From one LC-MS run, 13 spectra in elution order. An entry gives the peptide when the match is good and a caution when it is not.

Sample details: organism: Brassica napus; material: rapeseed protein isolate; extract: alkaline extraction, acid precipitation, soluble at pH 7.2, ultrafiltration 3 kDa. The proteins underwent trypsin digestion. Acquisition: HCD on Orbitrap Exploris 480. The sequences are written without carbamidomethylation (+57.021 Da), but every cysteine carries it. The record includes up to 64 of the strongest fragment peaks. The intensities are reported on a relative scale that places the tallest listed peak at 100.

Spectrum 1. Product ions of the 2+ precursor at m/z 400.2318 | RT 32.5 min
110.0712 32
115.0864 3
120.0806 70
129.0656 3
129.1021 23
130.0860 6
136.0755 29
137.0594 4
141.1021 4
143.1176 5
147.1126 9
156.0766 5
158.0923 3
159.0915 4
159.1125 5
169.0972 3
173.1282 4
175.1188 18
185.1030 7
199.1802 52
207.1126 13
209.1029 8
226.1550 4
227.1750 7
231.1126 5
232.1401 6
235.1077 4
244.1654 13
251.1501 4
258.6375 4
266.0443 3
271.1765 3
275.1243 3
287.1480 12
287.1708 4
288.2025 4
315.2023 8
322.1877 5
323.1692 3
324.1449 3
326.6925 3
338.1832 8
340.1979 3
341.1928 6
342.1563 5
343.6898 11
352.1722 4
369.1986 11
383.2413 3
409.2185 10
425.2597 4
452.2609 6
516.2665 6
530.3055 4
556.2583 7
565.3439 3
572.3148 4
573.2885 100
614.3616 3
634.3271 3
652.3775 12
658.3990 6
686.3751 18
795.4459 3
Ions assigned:
175.12 y1 +R
232.14 y2 +G
369.20 y3 +H
516.27 y4 +F
258.64 y4^2
573.29 y5 +G
287.15 y5^2
686.38 y6 +I
343.69 y6^2
227.18 b2 +LI
158.09 y1-NH3
352.17 y3-NH3
556.26 y5-NH3
199.18 a2
342.16 internal GFH
110.07 H immonium
120.08 F immonium
Leading candidate: LIGFHGR (50%); or LLGFHGR (50%)
The sequence fits with Ile and with Leu.

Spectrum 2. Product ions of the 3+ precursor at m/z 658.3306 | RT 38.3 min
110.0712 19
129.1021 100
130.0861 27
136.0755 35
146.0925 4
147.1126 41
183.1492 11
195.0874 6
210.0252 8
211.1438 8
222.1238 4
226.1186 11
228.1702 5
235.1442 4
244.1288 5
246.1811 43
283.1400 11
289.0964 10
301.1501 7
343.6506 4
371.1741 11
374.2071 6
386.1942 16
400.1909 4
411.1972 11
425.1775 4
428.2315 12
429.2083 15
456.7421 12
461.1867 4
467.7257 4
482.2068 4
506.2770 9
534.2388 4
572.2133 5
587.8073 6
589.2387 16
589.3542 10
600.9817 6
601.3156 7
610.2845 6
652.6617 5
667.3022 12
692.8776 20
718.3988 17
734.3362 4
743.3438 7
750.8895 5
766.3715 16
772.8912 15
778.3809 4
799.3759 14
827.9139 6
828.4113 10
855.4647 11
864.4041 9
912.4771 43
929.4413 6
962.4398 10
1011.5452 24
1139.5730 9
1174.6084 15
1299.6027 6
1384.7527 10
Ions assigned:
147.11 y1 +K
246.18 y2 +V
589.35 y5 +TLE
718.40 y6 +E
428.23 y7^2 +H
912.48 y8 +G
456.74 y8^2
1011.55 y9 +V
506.28 y9^2
1174.61 y10 +Y
587.81 y10^2
1384.75 y12 +PL
692.88 y12^2
772.89 y13^2 +C
600.98 y15^3 +KQ
301.15 b3 +GDK
429.21 b4 +Q
589.24 b5 +C
343.65 b6^2 +P
799.38 b7 +L
400.19 b7^2
962.44 b8 +Y
743.34 b13^2
864.40 b15^2 +LE
129.10 y1-H2O
130.09 y1-NH3
228.17 y2-H2O
827.91 y14-H2O^2
828.41 y14-NH3^2
283.14 b3-H2O
411.20 b4-H2O
572.21 b5-NH3
734.34 b13-H2O^2
183.15 internal PL-CO
195.09 internal GH
211.14 internal PL
244.13 internal DK
289.10 internal QC
371.17 internal CPL
374.21 internal PLY
425.18 internal GHET
534.24 internal CPLY
110.07 H immonium
136.08 Y immonium
601.32 y15^3 isotope
Leading candidate: GDKQCPLYVGHETLEVK (99%)
Modifications: only the fixed ones; Elemental formula: C86H137N23O28S; Monoisotopic mass: 1971.9724 Da; Error: -1.2 ppm; Explained intensity: 83%; Bonds covered: 14 of 16; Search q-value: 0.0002; Stretches of unproven order: G1-D2, L14-E15

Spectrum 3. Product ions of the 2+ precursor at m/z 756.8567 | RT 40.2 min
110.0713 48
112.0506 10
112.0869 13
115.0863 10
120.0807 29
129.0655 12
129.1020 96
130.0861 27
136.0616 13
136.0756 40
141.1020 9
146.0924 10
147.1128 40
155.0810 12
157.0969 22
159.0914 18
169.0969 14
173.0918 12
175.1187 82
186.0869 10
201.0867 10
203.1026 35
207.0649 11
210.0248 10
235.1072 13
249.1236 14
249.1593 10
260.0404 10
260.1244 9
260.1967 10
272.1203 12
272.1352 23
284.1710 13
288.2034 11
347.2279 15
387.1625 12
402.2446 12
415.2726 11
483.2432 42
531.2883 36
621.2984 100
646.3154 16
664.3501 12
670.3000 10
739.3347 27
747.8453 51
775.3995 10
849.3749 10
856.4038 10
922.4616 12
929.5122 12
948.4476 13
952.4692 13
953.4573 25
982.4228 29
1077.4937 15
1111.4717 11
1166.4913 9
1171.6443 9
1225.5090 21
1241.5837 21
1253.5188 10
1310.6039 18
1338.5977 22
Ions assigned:
175.12 y1 +R
288.20 y2 +L
402.24 y3 +N
531.29 y4 +E
646.32 y5 +D
483.24 y7^2 +YR
1241.58 y9 +FE
621.30 y9^2
157.10 b2 +GV
272.12 b3 +D
982.42 b8
1111.47 b9 +E
1225.51 b10 +N
1338.60 b11 +L
948.45 y7-NH3
1077.49 y8-NH3
670.30 y10-NH3^2
129.10 a2
1310.60 a11
747.85 p-H2O^2
272.14 internal RD
112.09 R-NH3 immonium
120.08 F immonium
136.08 Y immonium
Leading candidate: GVDFEYRDENLR (99%)
Modifications: none; Elemental formula: C65H97N19O23; Monoisotopic mass: 1511.7005 Da; Error: -1.1 ppm; Explained intensity: 56%; Bonds covered: 8 of 11; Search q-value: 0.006; Stretches of unproven order: G1-V2, F4-E5, Y6-R7

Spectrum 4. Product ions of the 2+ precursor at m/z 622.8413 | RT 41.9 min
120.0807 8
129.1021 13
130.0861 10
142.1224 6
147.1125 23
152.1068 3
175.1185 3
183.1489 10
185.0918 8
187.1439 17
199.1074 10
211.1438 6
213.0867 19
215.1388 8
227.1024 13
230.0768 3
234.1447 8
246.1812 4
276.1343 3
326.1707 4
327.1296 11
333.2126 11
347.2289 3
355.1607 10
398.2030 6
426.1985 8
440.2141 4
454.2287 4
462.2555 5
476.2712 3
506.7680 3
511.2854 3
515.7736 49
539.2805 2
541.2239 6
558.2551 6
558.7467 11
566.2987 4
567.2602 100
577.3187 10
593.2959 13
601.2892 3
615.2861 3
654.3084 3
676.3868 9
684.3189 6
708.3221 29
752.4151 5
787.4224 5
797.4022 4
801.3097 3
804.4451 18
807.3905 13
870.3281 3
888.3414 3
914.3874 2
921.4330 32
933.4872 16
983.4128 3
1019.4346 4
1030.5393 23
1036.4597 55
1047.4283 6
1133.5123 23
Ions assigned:
147.11 y1 +K
234.14 y2 +S
347.23 y3 +I
476.27 y4 +E
577.32 y5 +T
676.39 y6 +V
804.45 y7 +Q
933.49 y8 +E
1030.54 y9 +P
515.77 y9^2
566.30 y10^2 +T
215.14 b2 +LT
129.10 y1-H2O
130.09 y1-NH3
787.42 y7-NH3
506.77 y9-H2O^2
187.14 a2
355.16 internal PEQ
454.23 internal PEQV
684.32 internal PEQVTE
Leading candidate: LTPEQVTEISK (99%)
Modifications: none; Elemental formula: C54H93N13O20; Monoisotopic mass: 1243.6660 Da; Error: +1.7 ppm; Explained intensity: 34%; Bonds covered: 10 of 10; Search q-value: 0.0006; Stretches of unproven order: none
Likely interfering peptide: LPDNVDMESVK, charge 2, m/z 623.80; its peaks: b2 211.14, y2 246.18, b3 326.17, y3 333.21, b4 440.21, y4 462.26, b5 539.28, y5 593.30, b6 654.31, y6 708.32, y7 807.39, b8 914.39, y8 921.43, y9 1036.46, y10 1133.51

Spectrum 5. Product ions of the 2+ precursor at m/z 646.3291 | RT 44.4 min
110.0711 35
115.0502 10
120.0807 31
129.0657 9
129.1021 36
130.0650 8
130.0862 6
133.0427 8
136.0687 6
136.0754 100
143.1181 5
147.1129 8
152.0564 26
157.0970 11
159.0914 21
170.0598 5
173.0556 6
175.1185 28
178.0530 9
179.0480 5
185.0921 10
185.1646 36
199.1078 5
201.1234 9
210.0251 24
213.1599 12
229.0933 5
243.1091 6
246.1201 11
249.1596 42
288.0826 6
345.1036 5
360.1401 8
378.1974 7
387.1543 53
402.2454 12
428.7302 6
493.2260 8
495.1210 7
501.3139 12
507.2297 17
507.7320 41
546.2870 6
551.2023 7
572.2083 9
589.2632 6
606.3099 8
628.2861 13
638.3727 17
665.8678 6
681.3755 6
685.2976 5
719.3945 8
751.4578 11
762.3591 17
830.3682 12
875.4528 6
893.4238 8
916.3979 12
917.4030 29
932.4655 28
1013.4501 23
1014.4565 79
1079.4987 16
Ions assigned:
175.12 y1 +R
546.29 y4 +EEL
762.36 y6 +TD
875.45 y7 +L
932.47 y8 +G
1079.50 y9 +M(ox)
213.16 b2 +VI
185.16 a2
Leading candidate: VIM(ox)GLTDEELR (90%)
Modifications: oxidation on M3; Elemental formula: C54H94N14O20S; Monoisotopic mass: 1290.6490 Da; Error: -4.1 ppm; Explained intensity: 14%; Bonds covered: 6 of 10; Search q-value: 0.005; Stretches of unproven order: V1-I2, T6-D7, E8-L10

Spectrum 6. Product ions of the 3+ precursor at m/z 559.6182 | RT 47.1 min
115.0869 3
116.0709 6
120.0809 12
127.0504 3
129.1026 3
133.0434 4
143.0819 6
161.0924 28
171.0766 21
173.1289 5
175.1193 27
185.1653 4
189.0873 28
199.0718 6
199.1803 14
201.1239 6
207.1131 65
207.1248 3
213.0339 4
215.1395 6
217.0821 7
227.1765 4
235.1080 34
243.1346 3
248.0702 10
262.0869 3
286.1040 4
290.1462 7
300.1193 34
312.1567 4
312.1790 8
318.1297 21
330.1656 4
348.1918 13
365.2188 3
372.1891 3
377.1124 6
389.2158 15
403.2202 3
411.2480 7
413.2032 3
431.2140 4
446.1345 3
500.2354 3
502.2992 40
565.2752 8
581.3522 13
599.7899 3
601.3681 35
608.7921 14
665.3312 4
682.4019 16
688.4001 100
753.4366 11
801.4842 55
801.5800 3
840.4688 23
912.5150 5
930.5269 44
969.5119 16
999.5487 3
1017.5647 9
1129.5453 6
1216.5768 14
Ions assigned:
175.12 y1 +R
312.18 y2 +H
411.25 y3 +V
581.35 y5 +GL
682.40 y6 +T
753.44 y7 +A
840.47 y8 +S
969.51 y9 +E
1129.55 y10 +C
565.28 y10^2
1216.58 y11 +S
608.79 y11^2
665.33 y12^2 +I
235.11 b2 +SF
348.19 b3 +L
599.79 y11-H2O^2
207.11 a2
377.11 internal SCE
120.08 F immonium
133.04 C(cam) immonium
Leading candidate: SFLISCESATGLVHR (99%)
Modifications: only the fixed ones; Elemental formula: C72H117N21O23S; Monoisotopic mass: 1675.8352 Da; Error: -1.4 ppm; Explained intensity: 35%; Bonds covered: 12 of 14; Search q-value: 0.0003; Stretches of unproven order: S1-F2, G11-L12

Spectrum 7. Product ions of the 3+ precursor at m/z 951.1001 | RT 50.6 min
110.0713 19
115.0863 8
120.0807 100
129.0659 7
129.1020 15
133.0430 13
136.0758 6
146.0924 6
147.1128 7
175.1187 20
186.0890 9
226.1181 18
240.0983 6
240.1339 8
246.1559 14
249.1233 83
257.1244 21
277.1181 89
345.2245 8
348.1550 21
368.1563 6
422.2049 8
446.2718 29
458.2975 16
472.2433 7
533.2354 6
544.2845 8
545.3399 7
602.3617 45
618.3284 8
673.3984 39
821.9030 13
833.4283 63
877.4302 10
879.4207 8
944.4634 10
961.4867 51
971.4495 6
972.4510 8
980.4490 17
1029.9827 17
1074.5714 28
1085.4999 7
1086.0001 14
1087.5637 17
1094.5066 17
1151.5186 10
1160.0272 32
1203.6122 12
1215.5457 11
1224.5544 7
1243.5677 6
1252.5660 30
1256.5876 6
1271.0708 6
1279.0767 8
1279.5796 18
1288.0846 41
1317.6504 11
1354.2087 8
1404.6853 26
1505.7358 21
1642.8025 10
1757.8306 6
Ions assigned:
175.12 y1 +R
246.16 y2 +A
345.22 y3 +V
446.27 y4 +T
545.34 y5 +V
602.36 y6 +G
673.40 y7 +A
833.43 y8 +C
961.49 y9 +Q
1074.57 y10 +L
1203.61 y11 +E
1317.65 y12 +N
1404.69 y13 +S
1505.74 y14 +T
1642.80 y15 +H
821.90 y15^2
1757.83 y16 +D
879.42 y16^2
980.45 y17^2 +W(ox)
1029.98 y18^2 +V
1094.51 y19^2 +E
1160.03 y20^2 +M
1252.57 y22^2 +GQ
1288.08 y23^2 +A
277.12 b2 +FE
348.16 b3 +A
533.24 b5 +GQ
944.46 y9-NH3
472.24 y9-H2O^2
971.45 y17-H2O^2
1085.50 y19-H2O^2
1086.00 y19-NH3^2
1151.52 y20-NH3^2
1215.55 y21-NH3^2
1243.57 y22-H2O^2
1279.08 y23-H2O^2
1279.58 y23-NH3^2
249.12 a2
129.07 internal AG
186.09 internal GQ
257.12 internal AGQ
110.07 H immonium
120.08 F immonium
133.04 C(cam) immonium
Leading candidate: FEAGQMEVW(ox)DHTSNELQCAGVTVAR (80%); or FEAGQM(ox)EVWDHTSNELQCAGVTVAR (15%)
Localization is not certain.

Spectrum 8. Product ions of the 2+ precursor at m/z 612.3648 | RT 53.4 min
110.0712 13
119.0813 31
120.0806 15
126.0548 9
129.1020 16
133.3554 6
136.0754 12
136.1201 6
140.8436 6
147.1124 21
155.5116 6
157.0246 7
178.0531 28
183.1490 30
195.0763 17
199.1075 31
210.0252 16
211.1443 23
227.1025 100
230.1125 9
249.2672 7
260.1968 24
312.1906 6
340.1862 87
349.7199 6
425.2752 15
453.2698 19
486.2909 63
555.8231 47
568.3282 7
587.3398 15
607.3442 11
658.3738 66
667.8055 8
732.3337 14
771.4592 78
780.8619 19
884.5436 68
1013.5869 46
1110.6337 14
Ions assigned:
147.11 y1 +K
260.20 y2 +L
486.29 y4 +PE
587.34 y5 +T
658.37 y6 +A
771.46 y7 +L
884.54 y8 +I
1013.59 y9 +E
1110.63 y10 +P
555.82 y10^2
211.14 b2 +LP
340.19 b3 +E
453.27 b4 +I
129.10 y1-H2O
183.15 a2
312.19 a3
425.28 a4
199.11 internal TP
227.10 internal PE
Leading candidate: LPEILATPELK (99%)
Modifications: none; Elemental formula: C57H98N12O17; Monoisotopic mass: 1222.7173 Da; Error: -1.8 ppm; Explained intensity: 75%; Bonds covered: 9 of 10; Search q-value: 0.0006; Protein match: BnaA09g26710D protein (BnaA09g26710D, A0A078GIL7); Location: 125-135; Stretches of unproven order: P8-E9

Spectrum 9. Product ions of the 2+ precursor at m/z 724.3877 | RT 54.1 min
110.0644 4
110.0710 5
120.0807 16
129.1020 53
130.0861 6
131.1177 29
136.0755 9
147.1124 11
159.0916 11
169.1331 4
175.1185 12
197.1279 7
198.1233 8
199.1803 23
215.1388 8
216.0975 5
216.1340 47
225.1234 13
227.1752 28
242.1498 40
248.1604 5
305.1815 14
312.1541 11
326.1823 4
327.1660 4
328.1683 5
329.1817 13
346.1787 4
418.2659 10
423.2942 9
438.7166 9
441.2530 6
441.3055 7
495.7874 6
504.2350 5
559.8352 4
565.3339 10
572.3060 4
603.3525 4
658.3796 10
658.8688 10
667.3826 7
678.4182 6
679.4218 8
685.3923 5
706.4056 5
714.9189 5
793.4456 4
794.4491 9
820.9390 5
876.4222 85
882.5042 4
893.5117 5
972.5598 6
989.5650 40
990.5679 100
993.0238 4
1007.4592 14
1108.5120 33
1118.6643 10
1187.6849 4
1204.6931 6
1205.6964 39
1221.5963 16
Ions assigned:
175.12 y1 +R
876.42 y8
438.72 y8^2
1007.46 y9 +M
504.24 y9^2
1108.51 y10 +T
1221.60 y11 +I
227.18 b2 +LI
441.31 b4 +IT
423.29 b4-H2O
199.18 a2
328.17 internal ITM-H2O
346.18 internal ITM
Leading candidate: LIITMPASMSVER (90%)
Modifications: none; Elemental formula: C62H110N16O19S2; Monoisotopic mass: 1446.7575 Da; Error: +2.3 ppm; Explained intensity: 27%; Bonds covered: 5 of 12; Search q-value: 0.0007; Stretches of unproven order: P6-E12

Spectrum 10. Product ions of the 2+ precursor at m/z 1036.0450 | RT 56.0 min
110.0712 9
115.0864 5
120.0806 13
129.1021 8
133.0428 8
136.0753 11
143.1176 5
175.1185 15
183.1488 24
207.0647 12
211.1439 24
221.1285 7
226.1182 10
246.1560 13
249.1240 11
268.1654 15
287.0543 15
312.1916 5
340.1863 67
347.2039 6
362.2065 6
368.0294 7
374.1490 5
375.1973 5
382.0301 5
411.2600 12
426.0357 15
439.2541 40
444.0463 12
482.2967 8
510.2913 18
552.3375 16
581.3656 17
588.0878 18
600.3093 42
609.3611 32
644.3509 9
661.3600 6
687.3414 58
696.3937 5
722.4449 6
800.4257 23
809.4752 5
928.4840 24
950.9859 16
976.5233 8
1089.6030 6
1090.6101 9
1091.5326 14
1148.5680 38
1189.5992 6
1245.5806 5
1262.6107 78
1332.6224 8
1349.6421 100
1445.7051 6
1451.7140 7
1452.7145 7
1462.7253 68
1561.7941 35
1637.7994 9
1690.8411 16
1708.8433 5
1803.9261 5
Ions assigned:
175.12 y1 +R
246.16 y2 +A
375.20 y3 +E
600.31 y5 +PQ
687.34 y6 +S
800.43 y7 +I
928.48 y8 +Q
1148.57 y10 +GY
1262.61 y11 +N
1349.64 y12 +S
1462.73 y13 +I
1561.79 y14 +V
1690.84 y15 +E
1803.93 y16 +L
950.99 y17^2 +P
268.17 b3 +GLP
510.29 b5 +LE
609.36 b6 +V
722.44 b7 +I
809.48 b8 +S
1245.58 y11-NH3
1332.62 y12-NH3
1445.71 y13-NH3
143.12 a2
482.30 a5
581.37 a6
183.15 internal LP-CO
211.14 internal LP
226.12 internal PQ
340.19 internal PLE
439.25 internal PLEV
552.34 internal PLEVI
136.08 Y immonium
Leading candidate: GLPLEVISNGYQISPQEAR (99%)
Modifications: none; Elemental formula: C91H147N25O30; Monoisotopic mass: 2070.0746 Da; Error: +0.4 ppm; Explained intensity: 76%; Bonds covered: 15 of 18; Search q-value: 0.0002; Stretches of unproven order: G1-L2, G10-Y11, P15-Q16

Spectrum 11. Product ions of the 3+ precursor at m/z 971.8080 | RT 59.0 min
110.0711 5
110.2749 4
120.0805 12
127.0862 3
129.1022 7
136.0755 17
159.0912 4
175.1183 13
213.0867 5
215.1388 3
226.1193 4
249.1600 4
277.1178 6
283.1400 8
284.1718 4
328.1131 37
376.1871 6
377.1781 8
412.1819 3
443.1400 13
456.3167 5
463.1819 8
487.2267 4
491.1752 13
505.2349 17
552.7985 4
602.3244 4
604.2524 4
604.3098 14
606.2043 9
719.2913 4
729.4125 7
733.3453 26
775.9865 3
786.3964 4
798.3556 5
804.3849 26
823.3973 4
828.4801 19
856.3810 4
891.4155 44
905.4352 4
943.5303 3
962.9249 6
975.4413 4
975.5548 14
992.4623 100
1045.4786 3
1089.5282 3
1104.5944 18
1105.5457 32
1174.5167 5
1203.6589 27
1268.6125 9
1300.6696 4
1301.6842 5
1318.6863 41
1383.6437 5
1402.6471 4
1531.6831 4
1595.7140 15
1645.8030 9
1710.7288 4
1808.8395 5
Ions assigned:
175.12 y1 +R
377.18 y3 +SD
505.23 y4 +Q
604.31 y5 +V
733.35 y6 +E
804.38 y7 +A
891.42 y8 +S
992.46 y9 +T
1105.55 y10 +I
1268.61 y11 +Y
1383.64 y12 +D
1595.71 y14 +PD
798.36 y14^2
1710.73 y15 +D
456.32 b4
729.41 b7 +GSE
828.48 b8 +V
975.55 b9 +F
1104.59 b10 +E
552.80 b10^2
1203.66 b11 +V
1318.69 b12 +D
1645.80 b15 +PDD
823.40 b15^2
1808.84 b16 +Y
487.23 y4-H2O
975.44 y9-NH3
1300.67 b12-H2O
213.09 internal DP
215.14 internal TL
277.12 internal FE
328.11 internal DPD
376.19 internal EVF
443.14 internal DPDD
491.18 internal PDDY
120.08 F immonium
136.08 Y immonium
1301.68 b12-H2O isotope
Leading candidate: KTLLGSEVFEVDPDDYITSAEVQSDR (99%)
Modifications: none; Elemental formula: C126H197N31O48; Monoisotopic mass: 2912.3927 Da; Error: +3.2 ppm; Explained intensity: 84%; Bonds covered: 18 of 25; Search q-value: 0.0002; Stretches of unproven order: K1-L4, G5-E7, P13-D14, S24-D25

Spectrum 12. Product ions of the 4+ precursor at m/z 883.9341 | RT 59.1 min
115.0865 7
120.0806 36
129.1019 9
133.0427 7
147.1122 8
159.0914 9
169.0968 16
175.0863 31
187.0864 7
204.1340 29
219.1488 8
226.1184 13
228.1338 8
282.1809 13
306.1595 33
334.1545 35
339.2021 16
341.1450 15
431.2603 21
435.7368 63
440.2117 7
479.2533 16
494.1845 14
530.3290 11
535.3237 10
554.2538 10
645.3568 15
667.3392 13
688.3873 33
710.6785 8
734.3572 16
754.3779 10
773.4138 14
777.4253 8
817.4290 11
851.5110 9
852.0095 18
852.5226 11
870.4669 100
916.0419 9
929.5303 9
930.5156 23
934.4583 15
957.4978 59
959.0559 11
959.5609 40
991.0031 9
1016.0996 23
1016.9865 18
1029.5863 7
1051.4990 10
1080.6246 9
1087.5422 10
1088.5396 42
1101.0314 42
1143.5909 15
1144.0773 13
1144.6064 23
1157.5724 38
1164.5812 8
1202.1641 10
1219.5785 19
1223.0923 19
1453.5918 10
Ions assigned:
147.11 y1 +K
204.13 y2 +G
431.26 y4 +NI
530.33 y5 +V
645.36 y6 +D
773.41 y7 +Q
870.47 y8 +P
435.74 y8^2
957.50 y9 +S
479.25 y9^2
1088.54 y10 +M
1219.58 y11 +M
334.15 b2 +FW
494.18 b3 +C
1453.59 b11
1016.99 b17^2
710.68 b18^3 +P
1101.03 b19^2 +A
734.36 b19^3
1157.57 b20^2 +L
1223.09 b21^2 +M
129.10 y1-H2O
306.16 a2
169.10 internal AP
226.12 internal PQ
228.13 internal NI
282.18 internal PAL
339.20 internal PLGA
341.15 internal PQD
440.21 internal PQDV
554.25 internal PQDVN
667.34 internal PQDVNI
120.08 F immonium
133.04 C(cam) immonium
159.09 W immonium
Leading candidate: FWCTWQTDRGDKLPLGAPALMMSPQDVNIGK (99%)
Modifications: only the fixed ones; Elemental formula: C157H242N42O45S3; Monoisotopic mass: 3531.7101 Da; Error: -0.8 ppm; Explained intensity: 66%; Bonds covered: 16 of 30; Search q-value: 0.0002; Protein match: BnaCnng34690D protein (BnaCnng34690D, A0A078J7H4); Location: 153-183; Stretches of unproven order: F1-W2, T4-D11, K12-A17, N28-I29

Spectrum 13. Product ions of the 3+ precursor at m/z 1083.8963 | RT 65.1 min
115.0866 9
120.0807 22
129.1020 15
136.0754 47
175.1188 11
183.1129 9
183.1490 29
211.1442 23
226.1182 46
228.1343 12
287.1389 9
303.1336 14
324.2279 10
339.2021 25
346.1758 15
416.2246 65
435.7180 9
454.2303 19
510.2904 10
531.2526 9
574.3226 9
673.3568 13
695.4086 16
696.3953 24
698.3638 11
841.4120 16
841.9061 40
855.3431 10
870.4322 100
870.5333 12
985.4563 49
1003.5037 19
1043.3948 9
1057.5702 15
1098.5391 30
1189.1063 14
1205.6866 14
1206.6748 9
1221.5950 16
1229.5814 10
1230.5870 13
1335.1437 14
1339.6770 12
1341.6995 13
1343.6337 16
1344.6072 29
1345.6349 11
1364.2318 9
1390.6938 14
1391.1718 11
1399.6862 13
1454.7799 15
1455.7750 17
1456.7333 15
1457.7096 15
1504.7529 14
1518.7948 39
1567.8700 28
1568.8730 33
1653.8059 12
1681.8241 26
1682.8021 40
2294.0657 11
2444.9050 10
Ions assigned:
175.12 y1 +R
416.22 y4 +GPS
1230.59 y11
1344.61 y12 +N
1457.71 y13 +L
1682.80 y15 +PQ
841.91 y15^2
1189.11 y21^2
574.32 b5
1341.70 b12
1454.78 b13 +I
1567.87 b14 +I
183.11 b2-H2O
346.18 b3-H2O
324.23 internal PII
339.20 internal IPQ
454.23 internal PIEN
510.29 internal PIIAD
695.41 internal PNKEII
136.08 Y immonium
1455.78 b13 isotope
1568.87 b14 isotope
Leading candidate: VTYPIIADPNKEIIPQLNM(ox)VDPIENGPSR (90%)
Modifications: oxidation on M19; Elemental formula: C144H233N37O46S; Monoisotopic mass: 3248.6751 Da; Error: -2.5 ppm; Explained intensity: 39%; Bonds covered: 10 of 28; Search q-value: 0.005; Stretches of unproven order: V1-I5, I6-D8, P9-E12, P15-Q16, M19-N25, G26-S28